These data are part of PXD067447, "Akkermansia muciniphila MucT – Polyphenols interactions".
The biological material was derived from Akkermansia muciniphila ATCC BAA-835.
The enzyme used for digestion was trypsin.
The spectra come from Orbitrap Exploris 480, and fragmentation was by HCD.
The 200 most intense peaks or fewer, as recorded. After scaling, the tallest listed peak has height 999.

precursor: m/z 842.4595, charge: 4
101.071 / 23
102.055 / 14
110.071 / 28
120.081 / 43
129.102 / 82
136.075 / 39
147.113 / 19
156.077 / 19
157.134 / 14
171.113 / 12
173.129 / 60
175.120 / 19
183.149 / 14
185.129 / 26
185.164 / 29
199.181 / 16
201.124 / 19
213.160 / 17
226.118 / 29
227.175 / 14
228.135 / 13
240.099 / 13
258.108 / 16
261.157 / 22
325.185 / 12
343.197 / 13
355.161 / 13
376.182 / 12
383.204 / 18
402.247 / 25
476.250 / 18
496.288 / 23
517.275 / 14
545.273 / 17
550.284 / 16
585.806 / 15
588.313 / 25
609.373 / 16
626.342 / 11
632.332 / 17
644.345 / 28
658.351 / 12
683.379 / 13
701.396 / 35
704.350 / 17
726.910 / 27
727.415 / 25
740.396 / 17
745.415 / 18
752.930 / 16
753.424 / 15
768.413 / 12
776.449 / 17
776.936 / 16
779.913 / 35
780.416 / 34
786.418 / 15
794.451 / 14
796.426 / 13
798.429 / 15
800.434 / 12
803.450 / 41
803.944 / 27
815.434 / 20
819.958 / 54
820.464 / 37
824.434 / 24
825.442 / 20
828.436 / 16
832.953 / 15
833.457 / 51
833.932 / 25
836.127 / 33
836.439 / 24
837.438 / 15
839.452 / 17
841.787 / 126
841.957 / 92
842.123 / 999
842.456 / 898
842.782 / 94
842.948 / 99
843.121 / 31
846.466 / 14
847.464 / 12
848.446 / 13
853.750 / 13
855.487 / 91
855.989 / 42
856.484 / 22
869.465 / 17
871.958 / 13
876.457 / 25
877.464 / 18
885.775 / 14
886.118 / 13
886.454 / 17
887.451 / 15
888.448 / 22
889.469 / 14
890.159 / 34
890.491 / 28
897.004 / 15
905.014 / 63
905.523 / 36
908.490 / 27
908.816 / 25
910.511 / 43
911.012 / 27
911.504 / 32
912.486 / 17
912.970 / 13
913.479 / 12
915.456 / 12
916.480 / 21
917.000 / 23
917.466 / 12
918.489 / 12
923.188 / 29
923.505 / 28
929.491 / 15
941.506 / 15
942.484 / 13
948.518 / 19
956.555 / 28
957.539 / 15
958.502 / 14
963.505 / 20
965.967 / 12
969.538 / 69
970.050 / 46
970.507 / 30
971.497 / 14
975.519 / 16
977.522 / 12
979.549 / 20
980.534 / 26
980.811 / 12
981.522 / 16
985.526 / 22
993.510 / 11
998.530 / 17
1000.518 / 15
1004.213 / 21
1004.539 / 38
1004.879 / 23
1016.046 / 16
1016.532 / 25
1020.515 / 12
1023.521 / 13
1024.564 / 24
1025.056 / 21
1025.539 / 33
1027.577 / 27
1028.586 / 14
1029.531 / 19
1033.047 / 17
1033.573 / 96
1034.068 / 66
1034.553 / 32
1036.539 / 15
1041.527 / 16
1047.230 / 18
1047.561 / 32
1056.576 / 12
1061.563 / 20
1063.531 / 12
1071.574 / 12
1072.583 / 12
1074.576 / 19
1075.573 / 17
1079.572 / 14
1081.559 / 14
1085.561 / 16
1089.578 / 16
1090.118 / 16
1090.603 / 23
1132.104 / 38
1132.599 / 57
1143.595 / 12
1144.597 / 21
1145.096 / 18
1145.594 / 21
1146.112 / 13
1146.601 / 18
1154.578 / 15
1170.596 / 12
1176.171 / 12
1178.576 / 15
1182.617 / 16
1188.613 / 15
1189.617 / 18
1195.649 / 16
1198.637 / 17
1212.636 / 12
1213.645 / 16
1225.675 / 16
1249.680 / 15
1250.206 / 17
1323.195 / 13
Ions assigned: 842.456 (parent^4) | 1033.573 (y21^2) | 855.487 (y18^2) | 969.538 (y20^2) | 1034.068 (y21^2 M+1) | 905.014 (y19^2) | 819.958 (y17^2) | 833.457 (y25^3) | 120.081 (F immonium) | 855.989 (y18^2 M+1) | 820.464 (y17^2 M+1) | 905.523 (y19^2 M+1) | 701.396 (y7) | 185.164 (a2) | 226.118 (int. PAG) | 644.345 (b7) | 726.910 (y15^2) | 908.490 (y27^3) | 727.415 (y15^2 M+1) | 402.247 (y4) | 588.313 (y6) | 1016.532 (b10) | 1024.564 (y21-H2O^2) | 101.071 (Q immonium) | 856.484 (y18^2 M+2) | 1004.213 (y30^3) | 175.120 (y1) | 1189.617 (b12 M+1) | 776.449 (y16^2) | 998.530 (b10-H2O) | 869.465 (b9) | 545.273 (int. PQFTA) | 213.160 (b2) | 1090.118 (y22^2) | 1225.675 (y13) | 1188.613 (b12) | 1249.680 (y25^2) | 102.055 (E immonium) | 517.275 (y5) | 846.466 (y18-H2O^2) | 683.379 (y7-H2O) | 228.135 (int. AGV) | 1071.574 (b21^2) | 1170.596 (b12-H2O) | 1176.171 (y24^2) | 325.185 (int. PAGV) | 626.342 (b7-H2O)
Leading candidate: VISGVGMPQFTAIQEVASVARPAGVTVIADGGIR
Confidence in the match: 0.99
Mods: none | Formula: C148H248N42O45S | Calculated mass: 3365.8129 Da | Cleavages seen: 19 of 33 | From protein: Inosine-5'-monophosphate dehydrogenase (guaB, B2UQ38) | Taxon: Akkermansia muciniphila | Order not fixed by the main ion series: V1-I2, S3-G4, V5-M7, P8-Q9, T11-A12, A20-R21, P22-V27, G31-I33